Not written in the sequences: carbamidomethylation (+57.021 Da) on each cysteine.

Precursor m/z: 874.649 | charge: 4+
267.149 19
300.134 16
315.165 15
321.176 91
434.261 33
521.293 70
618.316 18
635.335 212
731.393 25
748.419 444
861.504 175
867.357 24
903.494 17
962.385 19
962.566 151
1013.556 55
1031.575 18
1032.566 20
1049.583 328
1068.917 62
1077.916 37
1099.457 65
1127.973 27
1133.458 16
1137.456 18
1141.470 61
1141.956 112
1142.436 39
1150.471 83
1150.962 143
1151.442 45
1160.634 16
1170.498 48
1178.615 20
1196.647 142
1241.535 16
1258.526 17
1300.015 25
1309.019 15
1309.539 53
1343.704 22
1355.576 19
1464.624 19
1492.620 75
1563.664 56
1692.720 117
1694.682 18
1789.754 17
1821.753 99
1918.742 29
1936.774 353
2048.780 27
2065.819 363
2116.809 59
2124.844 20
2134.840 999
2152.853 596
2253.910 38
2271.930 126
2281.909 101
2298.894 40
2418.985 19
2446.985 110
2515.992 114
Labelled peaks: [(321.176, "y(3)+ +SSK"), (434.261, "y(4)+ +L"), (521.293, "y(5)+ +S"), (635.335, "y(6)+ +N"), (748.419, "y(7)+ +L"), (861.504, "y(8)+ +I"), (1049.583, "y(10)+ +ST"), (1196.647, "y(11)+ +F"), (1343.704, "y(12)+ +F"), (962.385, "b(9)+"), (1099.457, "b(10)+ +H"), (1170.498, "b(11)+ +A"), (1241.535, "b(12)+ +A"), (1355.576, "b(13)+ +N"), (1492.620, "b(14)+ +H"), (1563.664, "b(15)+ +A"), (1692.720, "b(16)+ +E"), (1821.753, "b(17)+ +E"), (1936.774, "b(18)+ +D"), (2065.819, "b(19)+ +E"), (2152.853, "b(20)+ +S"), (1150.471, "b(21)++ +F"), (2446.985, "b(22)+ +F"), (618.316, "y(6)-NH3+"), (731.393, "y(7)-NH3+"), (1031.575, "y(10)-H2O+"), (1032.566, "y(10)-NH3+"), (1918.742, "b(18)-H2O+"), (2048.780, "b(19)-NH3+"), (2134.840, "b(20)-H2O+"), (2281.909, "b(21)-H2O+"), (1141.470, "b(21)-H2O++"), (1141.956, "b(21)-NH3++"), (2515.992, "b(23)-H2O+"), (1258.526, "b(23)-H2O++"), (1309.019, "b(24)-H2O++"), (1309.539, "b(24)-NH3++"), (2418.985, "a(22)+"), (315.165, "LNS internal")]
Leading candidate: DDDFRGAANHAANHAEEDESFFSTILNSLSSK - secure
Backbone bonds with an ion: 20 of 31
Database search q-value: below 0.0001
Residues whose order the peaks leave open: D1-N9, S23-T24, S30-K32

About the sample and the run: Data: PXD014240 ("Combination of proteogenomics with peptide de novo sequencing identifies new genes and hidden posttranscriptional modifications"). The biological source of the sample is Sordaria macrospora. Conditions of this sample: strain: R19027 (wild type); genotype: wild type; genome: PRJNA391581; material: mycelium; time: 7 days; medium: BMM liquid medium; method: trypsin digestion, pH 8. Protein digestion was performed with trypsin.